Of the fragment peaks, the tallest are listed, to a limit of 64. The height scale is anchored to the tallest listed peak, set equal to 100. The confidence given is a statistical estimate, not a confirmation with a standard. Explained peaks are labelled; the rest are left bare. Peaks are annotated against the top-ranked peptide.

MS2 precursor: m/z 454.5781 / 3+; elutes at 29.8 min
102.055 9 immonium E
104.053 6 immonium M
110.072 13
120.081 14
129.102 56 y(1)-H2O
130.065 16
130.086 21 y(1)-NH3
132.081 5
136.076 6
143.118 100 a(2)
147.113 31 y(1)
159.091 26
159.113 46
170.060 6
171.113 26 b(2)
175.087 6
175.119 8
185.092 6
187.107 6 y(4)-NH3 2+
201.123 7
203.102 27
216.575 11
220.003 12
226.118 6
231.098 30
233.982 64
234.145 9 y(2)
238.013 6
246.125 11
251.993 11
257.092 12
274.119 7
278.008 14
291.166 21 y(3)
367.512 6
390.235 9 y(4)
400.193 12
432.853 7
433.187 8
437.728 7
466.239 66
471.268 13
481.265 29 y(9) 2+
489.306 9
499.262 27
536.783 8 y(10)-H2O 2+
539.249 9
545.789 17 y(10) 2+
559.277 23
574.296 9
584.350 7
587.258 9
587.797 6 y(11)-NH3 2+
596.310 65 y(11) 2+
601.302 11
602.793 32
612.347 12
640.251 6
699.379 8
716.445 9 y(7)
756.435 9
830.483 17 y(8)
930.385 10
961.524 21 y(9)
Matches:
- AVTEMNGRIVGSK 99%
Theoretical neutral mass: 1360.7133 Da | Intensity explained: 41% | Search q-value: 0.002 | Stretches of unproven order: A1-V2, G7-I9

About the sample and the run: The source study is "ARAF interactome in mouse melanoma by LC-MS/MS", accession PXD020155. The sample derives from Mus musculus. Sample conditions: strain: NRAS-mutated mouse melanoma cells; material: cultured melanoma cells; medium: HAM F-12 with 10% fetal bovine serum; extract: anti-ARAF immunoprecipitation, on-bead tryptic digest. The proteins had been digested by trypsin. Tandem mass spectra were obtained on Q Exactive HF-X by means of HCD fragmentation.